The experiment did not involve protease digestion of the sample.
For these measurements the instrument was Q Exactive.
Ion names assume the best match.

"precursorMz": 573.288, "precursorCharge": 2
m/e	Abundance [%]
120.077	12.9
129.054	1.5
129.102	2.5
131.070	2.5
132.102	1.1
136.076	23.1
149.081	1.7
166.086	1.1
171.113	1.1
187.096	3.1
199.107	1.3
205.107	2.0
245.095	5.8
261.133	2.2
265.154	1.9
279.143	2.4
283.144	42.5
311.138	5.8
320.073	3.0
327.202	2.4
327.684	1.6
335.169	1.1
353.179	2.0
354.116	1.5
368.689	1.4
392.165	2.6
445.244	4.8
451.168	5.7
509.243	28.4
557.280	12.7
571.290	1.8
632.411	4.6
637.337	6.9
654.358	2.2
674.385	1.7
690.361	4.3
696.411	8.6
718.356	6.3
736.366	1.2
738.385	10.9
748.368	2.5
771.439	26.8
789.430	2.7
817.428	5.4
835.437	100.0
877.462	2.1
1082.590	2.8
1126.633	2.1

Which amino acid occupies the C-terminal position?
Valine, symbol V.

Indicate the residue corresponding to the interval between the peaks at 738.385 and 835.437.
The gap equals 97.052 and corresponds to proline (P), which has a residue mass of 97.053.

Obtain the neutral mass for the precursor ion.
The m/z less the proton mass (1.00728), all multiplied by 2, is 1144.561 Da.

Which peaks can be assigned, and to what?
ion	m/z
imm(Y)	136.076
int(PT-28)	171.113
int(PT)	199.107
int(PM(ox))	245.095
y2	265.154
a2	283.144
b2	311.138
int(PTK)	327.202
int(PM(ox)F)	392.165
y4-64	445.244
b4	509.243
int(PTKPM(ox))	571.290
b5	637.337
y6-64	674.385
int(PTKPM(ox)F)	718.356
y6	738.385
y7-64	771.439
y7-18	817.428
y7	835.437

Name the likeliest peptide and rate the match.
YFPTKPM(ox)FV - 99%

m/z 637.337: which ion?
At m/z 637.337: b5, corresponding to the first 5 residues (YFPTK), charge 1+.

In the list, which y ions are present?
y2, y6 and y7.